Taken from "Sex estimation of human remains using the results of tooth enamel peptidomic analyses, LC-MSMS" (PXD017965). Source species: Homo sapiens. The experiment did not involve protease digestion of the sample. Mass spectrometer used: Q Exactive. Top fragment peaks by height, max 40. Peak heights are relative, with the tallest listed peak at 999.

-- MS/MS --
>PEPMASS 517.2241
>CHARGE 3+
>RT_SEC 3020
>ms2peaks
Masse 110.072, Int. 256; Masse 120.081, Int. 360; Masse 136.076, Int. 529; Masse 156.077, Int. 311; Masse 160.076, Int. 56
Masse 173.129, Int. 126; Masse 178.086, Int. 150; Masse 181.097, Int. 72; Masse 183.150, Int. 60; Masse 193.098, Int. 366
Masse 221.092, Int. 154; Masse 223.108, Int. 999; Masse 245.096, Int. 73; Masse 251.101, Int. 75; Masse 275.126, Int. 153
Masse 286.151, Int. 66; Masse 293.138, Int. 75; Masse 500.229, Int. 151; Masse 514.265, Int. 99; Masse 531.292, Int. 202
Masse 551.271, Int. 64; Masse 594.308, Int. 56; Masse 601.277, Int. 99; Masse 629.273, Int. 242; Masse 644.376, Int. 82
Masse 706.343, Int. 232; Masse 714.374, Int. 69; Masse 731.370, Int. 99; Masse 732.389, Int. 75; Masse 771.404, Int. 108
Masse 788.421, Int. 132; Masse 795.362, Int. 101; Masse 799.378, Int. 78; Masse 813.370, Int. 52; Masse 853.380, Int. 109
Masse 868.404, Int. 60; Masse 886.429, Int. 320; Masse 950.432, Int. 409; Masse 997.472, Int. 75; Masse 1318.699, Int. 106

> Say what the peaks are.
  156.077 y1
  293.138 y2
  706.343 y6
  853.380 y7
  950.432 y8
  251.101 b2
  275.126 y2-18
  886.429 y8-64
  223.108 a2
  193.098 int(YG-28)
  221.092 int(YG)
  245.096 int(PM[Oxidation])
  110.072 immonium H
  136.076 immonium Y

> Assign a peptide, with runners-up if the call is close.
SYGYEPM[Oxidation]GGWLHH [0.99]

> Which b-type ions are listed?
b2.

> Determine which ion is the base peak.
The signal at m/z 223.108 corresponds to a2, namely the first 2 residues (SY), charge 1+, minus CO.

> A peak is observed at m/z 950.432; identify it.
m/z 950.432 corresponds to y8, i.e. the last 8 residues (PMGGWLHH), charge 1+.